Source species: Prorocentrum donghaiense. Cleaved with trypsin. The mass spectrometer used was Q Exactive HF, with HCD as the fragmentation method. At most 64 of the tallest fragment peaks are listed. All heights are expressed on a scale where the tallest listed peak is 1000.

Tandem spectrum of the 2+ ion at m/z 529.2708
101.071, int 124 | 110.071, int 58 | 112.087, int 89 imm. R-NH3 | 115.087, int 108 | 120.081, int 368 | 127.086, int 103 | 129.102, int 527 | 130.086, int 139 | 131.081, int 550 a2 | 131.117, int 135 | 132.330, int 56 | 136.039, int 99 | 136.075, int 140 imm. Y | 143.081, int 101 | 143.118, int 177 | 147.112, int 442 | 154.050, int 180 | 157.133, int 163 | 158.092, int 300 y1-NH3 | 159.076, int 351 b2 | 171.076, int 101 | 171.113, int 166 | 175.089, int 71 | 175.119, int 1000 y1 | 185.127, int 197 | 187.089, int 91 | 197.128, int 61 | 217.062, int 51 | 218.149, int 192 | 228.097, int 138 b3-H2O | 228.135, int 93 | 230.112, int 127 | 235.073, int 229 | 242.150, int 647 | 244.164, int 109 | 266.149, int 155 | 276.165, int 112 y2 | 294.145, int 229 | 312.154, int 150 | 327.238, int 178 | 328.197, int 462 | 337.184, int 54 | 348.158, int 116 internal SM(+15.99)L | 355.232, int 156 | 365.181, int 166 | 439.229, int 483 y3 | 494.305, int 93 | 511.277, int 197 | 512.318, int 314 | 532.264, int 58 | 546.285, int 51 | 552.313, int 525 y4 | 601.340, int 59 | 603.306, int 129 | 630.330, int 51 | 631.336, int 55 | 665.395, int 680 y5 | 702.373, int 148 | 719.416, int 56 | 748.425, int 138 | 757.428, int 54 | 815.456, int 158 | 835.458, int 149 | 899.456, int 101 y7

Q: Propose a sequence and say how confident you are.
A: SASM(+15.99)LIYTR (99%)

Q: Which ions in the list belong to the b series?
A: b2.

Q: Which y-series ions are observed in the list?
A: y1, y2, y3, y4, y5 and y7.

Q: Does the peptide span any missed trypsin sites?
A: There are none.

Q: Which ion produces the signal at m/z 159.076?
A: The ion b2 accounts for m/z 159.076: the first 2 residues (SA), charge 1+.